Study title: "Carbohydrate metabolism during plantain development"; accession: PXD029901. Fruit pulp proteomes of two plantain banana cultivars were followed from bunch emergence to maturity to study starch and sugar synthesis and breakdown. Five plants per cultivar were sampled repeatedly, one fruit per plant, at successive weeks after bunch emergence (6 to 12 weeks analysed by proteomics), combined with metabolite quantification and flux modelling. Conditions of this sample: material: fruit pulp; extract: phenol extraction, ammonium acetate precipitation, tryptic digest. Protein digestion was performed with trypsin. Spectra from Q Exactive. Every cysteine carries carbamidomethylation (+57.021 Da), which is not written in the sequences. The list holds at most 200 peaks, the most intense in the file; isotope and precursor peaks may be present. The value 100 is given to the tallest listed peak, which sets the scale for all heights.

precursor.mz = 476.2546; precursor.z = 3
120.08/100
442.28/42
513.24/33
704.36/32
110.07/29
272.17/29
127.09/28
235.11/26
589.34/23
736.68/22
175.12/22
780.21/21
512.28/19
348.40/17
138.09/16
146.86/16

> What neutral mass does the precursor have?
Taking the proton mass 1.00728 off the m/z and then multiplying by 3 gives 1425.742 Da.

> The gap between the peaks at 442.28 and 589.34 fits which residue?
The residue mass of phenylalanine (F) is 147.07, which matches the gap of 147.06.

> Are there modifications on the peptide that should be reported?
Nope.

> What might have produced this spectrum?
LHFDPLDFGIPR
Confidence: very strong
Next best: nothing close

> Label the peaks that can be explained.
y(1)+ 175.12, y(2)+ 272.17, y(4)+ 442.28, y(5)+ 589.34, y(6)+ 704.36, b(4)+ 513.24, imm. H 110.07, imm. F 120.08

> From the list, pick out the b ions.
b4.

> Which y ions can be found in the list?
y1, y2, y4, y5 and y6.

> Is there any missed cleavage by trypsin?
The peptide contains none.

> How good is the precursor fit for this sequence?
The m/z calculates to 476.2541, so the error is +1.0 ppm.